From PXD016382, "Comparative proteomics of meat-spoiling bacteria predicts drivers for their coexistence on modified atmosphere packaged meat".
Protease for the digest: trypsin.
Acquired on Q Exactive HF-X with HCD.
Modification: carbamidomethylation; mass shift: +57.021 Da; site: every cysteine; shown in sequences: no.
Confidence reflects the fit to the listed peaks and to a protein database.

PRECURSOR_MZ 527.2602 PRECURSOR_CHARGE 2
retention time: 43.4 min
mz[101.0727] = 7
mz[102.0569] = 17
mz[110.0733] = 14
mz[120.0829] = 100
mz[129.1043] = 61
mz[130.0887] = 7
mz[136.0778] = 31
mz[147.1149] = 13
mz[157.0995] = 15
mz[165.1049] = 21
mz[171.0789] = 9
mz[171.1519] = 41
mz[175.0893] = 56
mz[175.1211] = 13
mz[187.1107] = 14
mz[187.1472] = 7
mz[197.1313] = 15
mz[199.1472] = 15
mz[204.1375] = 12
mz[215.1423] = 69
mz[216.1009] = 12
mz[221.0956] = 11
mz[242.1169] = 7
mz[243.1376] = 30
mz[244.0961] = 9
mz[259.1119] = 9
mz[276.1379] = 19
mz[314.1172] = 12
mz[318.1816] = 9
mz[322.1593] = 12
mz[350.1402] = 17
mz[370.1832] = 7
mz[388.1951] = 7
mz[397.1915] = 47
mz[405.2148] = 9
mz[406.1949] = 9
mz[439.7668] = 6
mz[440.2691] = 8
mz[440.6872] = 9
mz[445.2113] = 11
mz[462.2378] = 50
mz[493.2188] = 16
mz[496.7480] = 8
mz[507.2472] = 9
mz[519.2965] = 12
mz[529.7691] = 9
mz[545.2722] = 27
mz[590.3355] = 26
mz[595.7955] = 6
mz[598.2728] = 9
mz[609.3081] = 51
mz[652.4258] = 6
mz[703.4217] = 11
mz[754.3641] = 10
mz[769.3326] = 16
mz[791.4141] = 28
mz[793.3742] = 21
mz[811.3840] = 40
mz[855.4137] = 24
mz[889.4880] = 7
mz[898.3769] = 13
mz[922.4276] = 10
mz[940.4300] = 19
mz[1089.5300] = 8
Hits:
#1 IEW[Oxidation]FGSNGK | 0.90
Mods: oxidation on W3
Chemical formula: C48H68N12O15
Error: +12.5 ppm
Marked peaks: 102.0569: Imm-E; 120.0829: Imm-F; 129.1043: y1-H2O; 130.0887: y1-NH3; 147.1149: y1; 187.1107: y2-NH3; 204.1375: y2; 215.1423: a2; 243.1376: b2; 318.1816: y3; 397.1915: y7-H2O++; 405.2148: y4; 406.1949: y7++; 445.2113: b3; 462.2378: y5; 609.3081: y6; 793.3742: y7-H2O; 811.3840: y7; 922.4276: y8-H2O; 940.4300: y8